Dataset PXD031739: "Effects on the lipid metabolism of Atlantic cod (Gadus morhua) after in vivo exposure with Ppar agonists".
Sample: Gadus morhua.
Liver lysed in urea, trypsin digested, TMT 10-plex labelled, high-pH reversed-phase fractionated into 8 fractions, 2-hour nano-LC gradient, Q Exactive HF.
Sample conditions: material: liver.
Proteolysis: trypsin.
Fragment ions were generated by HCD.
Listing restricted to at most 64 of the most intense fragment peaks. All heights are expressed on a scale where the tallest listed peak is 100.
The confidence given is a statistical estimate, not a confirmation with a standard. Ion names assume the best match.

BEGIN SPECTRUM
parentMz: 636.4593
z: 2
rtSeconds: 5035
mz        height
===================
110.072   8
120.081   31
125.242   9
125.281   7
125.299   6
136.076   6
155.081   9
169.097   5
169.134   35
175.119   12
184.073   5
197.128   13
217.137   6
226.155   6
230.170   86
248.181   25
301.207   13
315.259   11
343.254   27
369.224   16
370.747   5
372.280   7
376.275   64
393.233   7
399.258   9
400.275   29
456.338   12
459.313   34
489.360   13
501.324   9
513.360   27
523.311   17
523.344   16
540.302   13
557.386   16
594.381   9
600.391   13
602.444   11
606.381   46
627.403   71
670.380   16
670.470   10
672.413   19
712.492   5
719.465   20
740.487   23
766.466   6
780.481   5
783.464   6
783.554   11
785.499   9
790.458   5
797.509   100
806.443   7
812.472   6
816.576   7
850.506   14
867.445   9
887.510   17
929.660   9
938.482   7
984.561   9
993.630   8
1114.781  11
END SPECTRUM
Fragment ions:
  230.170 whole tag
  376.275 y1
  400.275 y5-17^2+
  343.254 b1
  557.386 b3
  489.360 y2
  456.338 b2
  602.444 y3
  783.554 b5
  315.259 a1
  670.470 b4
  929.660 y6
  816.576 y5
First choice: [TMT6plex]-LLTILLK[TMT6plex] (uncertain, 45%); or [TMT6plex]-ILTLILK[TMT6plex] (uncertain, 45%); or [TMT6plex]-LLTIILK[TMT6plex] (outside chance, 5%); or [TMT6plex]-LITLLLK[TMT6plex] (outside chance, 5%)
Probably mixed in: [TMT6plex]-AVINLGPVMLFM[Oxidation]K[TMT6plex] [z=3] - b3 513.360, y2 523.311, b4 627.403, y3 670.380, b5 740.487, y4 783.464, b6 797.509, b8 993.630